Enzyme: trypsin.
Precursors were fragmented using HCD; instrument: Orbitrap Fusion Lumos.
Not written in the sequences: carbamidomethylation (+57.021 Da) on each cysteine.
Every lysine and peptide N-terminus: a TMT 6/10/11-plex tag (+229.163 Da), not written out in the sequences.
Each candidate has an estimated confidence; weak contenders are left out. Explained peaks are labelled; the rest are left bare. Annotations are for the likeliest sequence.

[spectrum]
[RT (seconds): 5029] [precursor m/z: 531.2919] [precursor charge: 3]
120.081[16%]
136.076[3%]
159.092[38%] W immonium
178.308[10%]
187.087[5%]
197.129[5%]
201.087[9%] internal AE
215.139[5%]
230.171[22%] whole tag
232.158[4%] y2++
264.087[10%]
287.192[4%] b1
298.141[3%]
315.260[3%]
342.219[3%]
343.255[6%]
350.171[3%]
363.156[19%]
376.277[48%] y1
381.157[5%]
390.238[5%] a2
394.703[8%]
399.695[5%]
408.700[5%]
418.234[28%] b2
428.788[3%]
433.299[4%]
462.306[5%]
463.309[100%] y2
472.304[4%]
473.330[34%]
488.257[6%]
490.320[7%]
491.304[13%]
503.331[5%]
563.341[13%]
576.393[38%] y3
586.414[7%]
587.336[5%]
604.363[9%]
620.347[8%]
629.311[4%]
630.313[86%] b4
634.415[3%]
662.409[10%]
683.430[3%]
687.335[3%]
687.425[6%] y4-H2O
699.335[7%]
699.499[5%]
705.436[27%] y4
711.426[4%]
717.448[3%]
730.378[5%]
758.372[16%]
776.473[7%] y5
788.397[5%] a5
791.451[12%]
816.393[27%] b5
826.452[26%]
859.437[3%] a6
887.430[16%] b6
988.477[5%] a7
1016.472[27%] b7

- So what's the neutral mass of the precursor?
  M = (m/z − 1.00728) × 3 = 1590.854 Da.

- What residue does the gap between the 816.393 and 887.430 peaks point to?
  The interval measures 71.037 and matches alanine (A), residue mass 71.037.

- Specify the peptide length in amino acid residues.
  Residue count: 10.

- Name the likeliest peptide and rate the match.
    GMPDWAEISK [secure]

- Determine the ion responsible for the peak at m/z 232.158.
  Peak m/z 232.158 -> y2++: the last 2 residues (SK), charge 2+.

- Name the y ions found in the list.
  y1, y2, y3, y4 and y5.